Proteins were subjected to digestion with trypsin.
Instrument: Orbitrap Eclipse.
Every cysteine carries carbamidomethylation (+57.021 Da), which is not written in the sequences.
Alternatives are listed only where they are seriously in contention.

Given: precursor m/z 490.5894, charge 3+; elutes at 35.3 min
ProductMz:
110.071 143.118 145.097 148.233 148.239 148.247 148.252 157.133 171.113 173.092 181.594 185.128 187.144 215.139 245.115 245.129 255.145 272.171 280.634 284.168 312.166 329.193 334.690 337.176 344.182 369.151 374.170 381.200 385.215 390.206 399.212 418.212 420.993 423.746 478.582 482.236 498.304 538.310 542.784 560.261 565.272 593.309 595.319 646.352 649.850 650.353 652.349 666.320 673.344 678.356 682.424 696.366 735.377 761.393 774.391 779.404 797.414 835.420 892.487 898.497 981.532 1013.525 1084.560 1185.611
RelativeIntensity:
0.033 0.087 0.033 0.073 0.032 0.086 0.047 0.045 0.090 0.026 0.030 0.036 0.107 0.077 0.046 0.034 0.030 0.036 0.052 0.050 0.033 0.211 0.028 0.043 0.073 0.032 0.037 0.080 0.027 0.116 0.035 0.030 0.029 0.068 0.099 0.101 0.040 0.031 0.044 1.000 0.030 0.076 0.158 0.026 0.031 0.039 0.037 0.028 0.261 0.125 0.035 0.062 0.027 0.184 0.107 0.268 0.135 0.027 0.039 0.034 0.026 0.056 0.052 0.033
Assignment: SSHGLLTTIACGPR (99%)
PTMs: only the fixed ones | Mass error: +0.5 ppm | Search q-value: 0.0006 | Stretches of unproven order: S1-G4, P13-R14
Peak identities: 110.071 Imm-H, 143.118 int(GL-28), 157.133 int(IA-28), 171.113 int(GL), 185.128 int(IA), 187.144 int(LT-28), 215.139 int(LT), 245.115 y4^2, 255.145 y2-17, 272.171 y2, 280.634 y5^2, 312.166 y3-17, 329.193 y3, 337.176 y6^2, 369.151 b4, 390.206 b8-18^2, 399.212 b8^2, 482.236 b5, 560.261 y5, 595.319 b6, 673.344 y6, 678.356 b7-18, 696.366 b7, 735.377 precursor^2, 774.391 y7, 779.404 b8-18, 797.414 b8, 892.487 b9-18, 981.532 b10